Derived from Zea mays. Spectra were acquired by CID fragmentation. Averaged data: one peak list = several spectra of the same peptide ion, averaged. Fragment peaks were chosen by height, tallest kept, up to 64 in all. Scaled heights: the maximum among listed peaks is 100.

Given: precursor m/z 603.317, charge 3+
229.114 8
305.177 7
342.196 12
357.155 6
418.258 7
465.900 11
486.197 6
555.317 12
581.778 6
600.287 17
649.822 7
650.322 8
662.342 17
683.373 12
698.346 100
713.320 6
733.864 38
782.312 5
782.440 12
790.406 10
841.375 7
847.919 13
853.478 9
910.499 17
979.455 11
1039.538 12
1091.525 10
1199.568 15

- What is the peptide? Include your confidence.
  IDIAPVC[Carbamidomethyl]EGAVQHIASK
Estimated probability: 99%

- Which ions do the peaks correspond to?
  305.177 (y3), 418.258 (y4), 555.317 (y5), 683.373 (y6), 782.440 (y7), 853.478 (y8), 910.499 (y9), 1039.538 (y10), 1199.568 (y11), 600.287 (y11^2), 649.822 (y12^2), 698.346 (y13^2), 733.864 (y14^2), 790.406 (y15^2), 847.919 (y16^2), 229.114 (b2), 342.196 (b3), 357.155 (int(PVC[Carbamidomethyl])), 486.197 (int(PVC[Carbamidomethyl]E)), 650.322 (y12^2 M+1)

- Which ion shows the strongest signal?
  The annotation at m/z 698.346 is y13^2, which stands for the last 13 residues (PVCEGAVQHIASK), charge 2+.

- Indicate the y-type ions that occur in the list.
  y3, y4, y5, y6, y7, y8, y9, y10, y11, y12, y13, y14, y15 and y16.

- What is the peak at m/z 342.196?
  m/z 342.196: b3, the first 3 residues (IDI), charge 1+.